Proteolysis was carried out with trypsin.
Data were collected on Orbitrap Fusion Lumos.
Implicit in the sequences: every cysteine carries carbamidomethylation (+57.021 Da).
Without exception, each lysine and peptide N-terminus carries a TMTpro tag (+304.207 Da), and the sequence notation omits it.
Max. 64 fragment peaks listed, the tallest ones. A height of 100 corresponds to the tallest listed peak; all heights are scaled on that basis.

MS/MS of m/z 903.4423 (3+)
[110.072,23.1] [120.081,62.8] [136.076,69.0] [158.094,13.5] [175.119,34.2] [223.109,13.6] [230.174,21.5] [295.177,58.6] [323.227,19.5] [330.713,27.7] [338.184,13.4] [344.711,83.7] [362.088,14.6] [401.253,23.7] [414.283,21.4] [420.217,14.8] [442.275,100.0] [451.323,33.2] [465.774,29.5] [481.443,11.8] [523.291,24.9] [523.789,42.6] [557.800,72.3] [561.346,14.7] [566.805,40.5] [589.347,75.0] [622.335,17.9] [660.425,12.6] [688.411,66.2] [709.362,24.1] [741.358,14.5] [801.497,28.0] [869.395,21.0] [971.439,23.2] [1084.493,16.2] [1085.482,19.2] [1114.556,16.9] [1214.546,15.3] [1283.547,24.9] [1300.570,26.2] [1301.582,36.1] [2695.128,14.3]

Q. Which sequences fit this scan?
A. HFVIEDSYLSENTCSGVQYR, 99%

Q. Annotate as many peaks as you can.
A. y1 175.119, y2 338.184, y5 622.335, y6 709.362, y7 869.395, y9 1084.493, y11 1300.570, b1 442.275, b2 589.347, b2++ 295.177, b3 688.411, b3++ 344.711, b4 801.497, b4++ 401.253, b5++ 465.774, b6++ 523.291, b7++ 566.805, y1-NH3 158.094, y11-NH3 1283.547, b7-H2O++ 557.800, a1 414.283, a2 561.346, a3 660.425, Imm-H 110.072, Imm-F 120.081, Imm-Y 136.076, y11 isotope 1301.582

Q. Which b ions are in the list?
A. b1, b2, b3, b4, b5, b6 and b7.

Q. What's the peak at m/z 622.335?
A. m/z 622.335 is labelled y5, which refers to the last 5 residues (GVQYR), charge 1+.

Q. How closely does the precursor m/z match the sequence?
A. Expected m/z 903.4364; deviation +6.6 ppm.

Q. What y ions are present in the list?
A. y1, y2, y5, y6, y7, y9 and y11.